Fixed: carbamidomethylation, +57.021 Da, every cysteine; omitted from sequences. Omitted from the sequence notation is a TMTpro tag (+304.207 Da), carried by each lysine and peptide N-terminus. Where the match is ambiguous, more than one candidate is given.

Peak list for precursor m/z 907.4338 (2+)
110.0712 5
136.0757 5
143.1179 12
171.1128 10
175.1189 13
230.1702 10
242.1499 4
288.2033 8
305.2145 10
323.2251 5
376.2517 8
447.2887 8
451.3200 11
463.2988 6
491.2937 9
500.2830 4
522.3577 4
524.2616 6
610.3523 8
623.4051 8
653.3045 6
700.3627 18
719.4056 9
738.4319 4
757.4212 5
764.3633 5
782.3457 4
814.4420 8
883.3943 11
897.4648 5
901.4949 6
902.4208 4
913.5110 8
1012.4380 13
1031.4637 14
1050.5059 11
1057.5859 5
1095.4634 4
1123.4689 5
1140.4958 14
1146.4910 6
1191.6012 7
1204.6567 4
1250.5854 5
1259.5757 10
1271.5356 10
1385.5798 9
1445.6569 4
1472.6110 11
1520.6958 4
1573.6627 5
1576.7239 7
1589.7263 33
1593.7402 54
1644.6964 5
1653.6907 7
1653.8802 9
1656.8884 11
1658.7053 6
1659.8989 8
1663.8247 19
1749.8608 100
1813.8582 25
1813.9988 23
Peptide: WLDESDAEM(+15.99)ELR (90%)
Mods: oxidation on M9; Elemental formula: C71[13C]7H121N17[15N]2O28S; Precursor error: +0.3 ppm; Explained intensity: 23%; Protein's organism: Rattus norvegicus; Precursor neutral mass: 1812.853 Da
Ions assigned: 175.1189 y1, 288.2033 y2, 305.2145 cleaved tag, 463.2988 a1, 491.2937 b1, 500.2830 y4-64, 700.3627 y6-64, 719.4056 b3, 764.3633 y6, 902.4208 y8-64, 1031.4637 y9-64, 1050.5059 b6, 1095.4634 y9, 1146.4910 y10-64, 1250.5854 b8, 1259.5757 y11-64, 1813.8582 parent

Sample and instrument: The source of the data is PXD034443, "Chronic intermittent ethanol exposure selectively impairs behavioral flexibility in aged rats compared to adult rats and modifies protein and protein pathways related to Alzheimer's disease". The sample was obtained from Rattus norvegicus. The sample: material: hippocampus; time: young adult (8 weeks old at start); tmt mix: ethanol gavage and water gavage rats; fraction: 11. Digestion protease: trypsin. Source instrument: Q Exactive HF.